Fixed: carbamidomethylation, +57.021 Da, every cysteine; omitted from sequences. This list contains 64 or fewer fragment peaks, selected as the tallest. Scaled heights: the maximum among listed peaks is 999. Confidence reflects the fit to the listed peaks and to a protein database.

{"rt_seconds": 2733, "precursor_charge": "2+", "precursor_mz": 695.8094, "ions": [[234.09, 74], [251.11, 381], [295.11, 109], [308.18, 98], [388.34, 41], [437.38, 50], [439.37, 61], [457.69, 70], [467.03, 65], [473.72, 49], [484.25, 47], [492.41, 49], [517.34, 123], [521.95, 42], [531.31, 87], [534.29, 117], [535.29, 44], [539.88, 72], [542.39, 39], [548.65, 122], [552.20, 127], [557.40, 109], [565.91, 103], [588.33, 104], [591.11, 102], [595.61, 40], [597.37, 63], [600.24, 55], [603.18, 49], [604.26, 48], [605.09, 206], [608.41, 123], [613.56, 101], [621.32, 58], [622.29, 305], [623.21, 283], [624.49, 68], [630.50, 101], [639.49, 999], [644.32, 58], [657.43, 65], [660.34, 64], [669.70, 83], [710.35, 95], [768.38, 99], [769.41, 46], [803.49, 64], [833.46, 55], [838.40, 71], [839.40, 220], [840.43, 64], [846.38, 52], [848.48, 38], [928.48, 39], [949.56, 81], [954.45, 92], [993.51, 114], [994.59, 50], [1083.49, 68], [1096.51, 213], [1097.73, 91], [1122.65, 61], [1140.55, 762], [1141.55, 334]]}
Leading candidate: IHGEDASKEEFE
Match probability: 99%
Modified residues: none
Molecular formula: C59H87N15O24
Precursor error: -0.4 ppm
Bond coverage: 10 of 11
Protein match: Endoplasmic reticulum chaperone BiP (bip1, P36604)
Protein positions: 612-623
Order taken from the database: none
Peak identities: 295.11 [y2 +FE]; 768.38 [y6]; 839.40 [y7 +A]; 954.45 [y8 +D]; 1083.49 [y9 +E]; 542.39 [y9²⁺]; 1140.55 [y10 +G]; 639.49 [y11²⁺ +H]; 251.11 [b2 +IH]; 308.18 [b3 +G]; 552.20 [b5 +ED]; 710.35 [b7 +AS]; 838.40 [b8 +K]; 1096.51 [b10 +EE]; 622.29 [b11²⁺ +F]; 630.50 [y11-H2O²⁺]; 234.09 [b2-NH3]; 534.29 [b5-H2O]; 769.41 [y6 iso1]; 840.43 [y7 iso1]; 1141.55 [y10 iso1]

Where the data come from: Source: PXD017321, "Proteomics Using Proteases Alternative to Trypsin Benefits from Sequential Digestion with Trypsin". The sample was obtained from Schizosaccharomyces pombe OY26. The sample: strain: oy26; material: whole cell lysate; extract: in-gel digest with GluC. Proteins were subjected to digestion with Glu-C. Instrument: LTQ Orbitrap Elite (fragmentation by CID). The fragment scans are low resolution (about ±0.5 m/z).